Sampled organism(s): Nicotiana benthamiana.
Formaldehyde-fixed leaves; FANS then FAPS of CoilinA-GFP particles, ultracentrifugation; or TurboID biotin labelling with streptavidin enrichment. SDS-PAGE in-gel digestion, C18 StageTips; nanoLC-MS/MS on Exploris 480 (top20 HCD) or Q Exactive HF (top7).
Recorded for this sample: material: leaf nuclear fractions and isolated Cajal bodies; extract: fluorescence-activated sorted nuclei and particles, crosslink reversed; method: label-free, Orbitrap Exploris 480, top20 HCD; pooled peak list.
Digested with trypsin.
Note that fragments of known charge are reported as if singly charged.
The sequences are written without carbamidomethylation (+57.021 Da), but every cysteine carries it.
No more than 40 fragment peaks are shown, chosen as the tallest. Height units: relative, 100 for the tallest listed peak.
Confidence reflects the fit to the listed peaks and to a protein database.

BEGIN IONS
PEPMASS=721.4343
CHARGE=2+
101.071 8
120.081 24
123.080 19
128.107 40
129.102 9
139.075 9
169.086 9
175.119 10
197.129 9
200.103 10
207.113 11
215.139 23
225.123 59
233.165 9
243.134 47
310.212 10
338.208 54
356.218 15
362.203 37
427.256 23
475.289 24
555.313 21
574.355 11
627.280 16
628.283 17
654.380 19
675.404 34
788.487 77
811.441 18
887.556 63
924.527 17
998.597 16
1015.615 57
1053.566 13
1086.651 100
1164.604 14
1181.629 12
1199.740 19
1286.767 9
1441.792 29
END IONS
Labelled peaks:
y3 +SQK 362.203
y4 +I 475.289
y5 +V 574.355
y6 +T 675.404
y6 2+ 338.208
y7 +L 788.487
y8 +V 887.556
y9 +Q 1015.615
y10 +A 1086.651
y11 +I 1199.740
y12 +S 1286.767
b2 +(ac)-LS 243.134
b3 +I 356.218
b4 +A 427.256
b5 +Q 555.313
b6 +V 654.380
y1-H2O 129.102
y9-NH3 998.597
b2-H2O 225.123
a1 128.107
a2 215.139
int AQ 200.103
Q immonium 101.071
Proposed peptides:
1. (ac)-LSIAQVLTVISQK, 90%
Modified residues: acetylation on the N-terminus
Elemental formula: C65H116N16O20
Calculated monoisotopic mass: 1440.8552 Da
Matched intensity: 76%
Backbone bonds with an ion: 10 of 12
Precursor neutral mass: 1440.854 Da